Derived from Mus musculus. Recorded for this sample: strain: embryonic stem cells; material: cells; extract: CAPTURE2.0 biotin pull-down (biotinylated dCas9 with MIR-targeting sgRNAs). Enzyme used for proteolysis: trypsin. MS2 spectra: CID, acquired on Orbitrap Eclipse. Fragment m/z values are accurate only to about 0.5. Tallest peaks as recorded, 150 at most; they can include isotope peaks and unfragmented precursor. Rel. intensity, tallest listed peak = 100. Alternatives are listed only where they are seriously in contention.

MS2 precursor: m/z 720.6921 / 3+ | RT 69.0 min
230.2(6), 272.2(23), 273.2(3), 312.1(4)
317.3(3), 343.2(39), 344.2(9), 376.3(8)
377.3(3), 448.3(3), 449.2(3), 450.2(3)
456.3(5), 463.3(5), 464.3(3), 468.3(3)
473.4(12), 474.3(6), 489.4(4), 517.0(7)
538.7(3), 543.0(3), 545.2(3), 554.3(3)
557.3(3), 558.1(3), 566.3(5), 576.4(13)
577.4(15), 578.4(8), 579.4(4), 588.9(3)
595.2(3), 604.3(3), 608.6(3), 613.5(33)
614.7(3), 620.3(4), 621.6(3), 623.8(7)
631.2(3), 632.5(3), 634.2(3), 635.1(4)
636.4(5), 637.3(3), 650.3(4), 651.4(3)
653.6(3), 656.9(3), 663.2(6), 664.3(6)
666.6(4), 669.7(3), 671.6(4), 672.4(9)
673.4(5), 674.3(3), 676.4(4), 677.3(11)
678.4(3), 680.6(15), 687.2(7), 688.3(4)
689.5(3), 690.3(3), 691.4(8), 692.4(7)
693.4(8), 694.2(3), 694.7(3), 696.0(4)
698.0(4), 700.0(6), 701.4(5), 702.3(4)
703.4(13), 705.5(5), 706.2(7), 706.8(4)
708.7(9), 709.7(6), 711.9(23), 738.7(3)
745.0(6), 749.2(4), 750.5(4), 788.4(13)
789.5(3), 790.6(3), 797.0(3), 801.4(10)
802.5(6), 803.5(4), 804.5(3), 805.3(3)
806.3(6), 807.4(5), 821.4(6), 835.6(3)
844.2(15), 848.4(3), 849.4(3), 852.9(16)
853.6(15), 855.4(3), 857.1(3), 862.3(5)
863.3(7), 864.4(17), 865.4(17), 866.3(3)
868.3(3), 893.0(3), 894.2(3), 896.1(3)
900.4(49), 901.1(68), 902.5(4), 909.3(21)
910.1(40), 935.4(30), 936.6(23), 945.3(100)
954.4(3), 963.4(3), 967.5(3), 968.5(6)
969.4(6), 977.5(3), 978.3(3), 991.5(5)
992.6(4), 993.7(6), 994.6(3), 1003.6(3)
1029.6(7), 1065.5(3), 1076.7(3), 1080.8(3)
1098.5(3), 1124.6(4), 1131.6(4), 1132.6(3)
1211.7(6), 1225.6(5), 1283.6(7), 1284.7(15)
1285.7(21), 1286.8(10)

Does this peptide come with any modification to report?
Yes. On the peptide: a TMT 6/10/11-plex tag on the N-terminus.

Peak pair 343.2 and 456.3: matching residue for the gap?
Difference 113.1, in line with leucine or isoleucine (L/I) (residue mass 113.1).

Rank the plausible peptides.
(tmt)-GEEQDFPVDLEDTIAPR
Estimated confidence: 99%

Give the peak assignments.
272.2 is y2, 343.2 is y3, 456.3 is y4, 672.4 is y6, 801.4 is y7, 1029.6 is y9, 1225.6 is y11, 613.5 is y11^2, 545.2 is b3, 788.4 is b5, 935.4 is b6, 1131.6 is b8, 680.6 is b10^2, 852.9 is b13^2, 909.3 is b14^2, 945.3 is b15^2, 844.2 is b13-H2O^2, 900.4 is b14-H2O^2, 789.5 is b5 M+1, 1132.6 is b8 M+1

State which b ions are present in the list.
b3, b5, b6, b8, b10, b13, b14 and b15.

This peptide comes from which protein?
DNA topoisomerase 2-alpha (Top2a, Q01320), residues 1489 to 1505.

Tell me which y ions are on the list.
y2, y3, y4, y6, y7, y9 and y11.

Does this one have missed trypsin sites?
Missed cleavages: none.